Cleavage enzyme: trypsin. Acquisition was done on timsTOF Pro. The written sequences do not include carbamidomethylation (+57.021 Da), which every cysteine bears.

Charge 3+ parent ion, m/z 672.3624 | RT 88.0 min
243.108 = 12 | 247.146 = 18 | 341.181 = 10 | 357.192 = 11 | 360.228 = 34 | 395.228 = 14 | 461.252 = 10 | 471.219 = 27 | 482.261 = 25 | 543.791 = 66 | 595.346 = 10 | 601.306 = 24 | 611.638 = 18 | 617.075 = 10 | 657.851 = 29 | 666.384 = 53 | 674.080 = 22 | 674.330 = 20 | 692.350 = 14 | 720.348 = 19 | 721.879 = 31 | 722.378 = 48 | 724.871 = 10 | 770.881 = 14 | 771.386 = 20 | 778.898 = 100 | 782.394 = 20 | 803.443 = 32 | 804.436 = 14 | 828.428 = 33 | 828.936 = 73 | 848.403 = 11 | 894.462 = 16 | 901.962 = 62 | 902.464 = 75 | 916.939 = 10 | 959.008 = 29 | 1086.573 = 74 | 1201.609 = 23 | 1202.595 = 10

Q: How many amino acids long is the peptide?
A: Residues: 18.

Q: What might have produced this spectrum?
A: VLFVNGAIDPWHALSFTK [near certain, 99%]

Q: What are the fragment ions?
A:
ion	m/z
int NGA	243.11
int FV	247.15
b3	360.23
y3	395.23
y4	482.26
y9++	543.79
y5	595.35
y10++	601.31
y11++	657.85
y6	666.38
int PWHALS	692.35
y13++	721.88
y13++ iso1	722.38
y14++	778.90
y7	803.44
y15++	828.43
y16++	901.96
y16++ iso1	902.46
y9	1086.57
y10	1201.61

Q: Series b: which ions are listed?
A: b3.

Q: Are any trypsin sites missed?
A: No missed sites.

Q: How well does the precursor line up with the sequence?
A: Theoretical m/z = 672.3632, thus error = -1.1 ppm.

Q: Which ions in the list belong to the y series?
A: y3, y4, y5, y6, y7, y9, y10, y11, y13, y14, y15 and y16.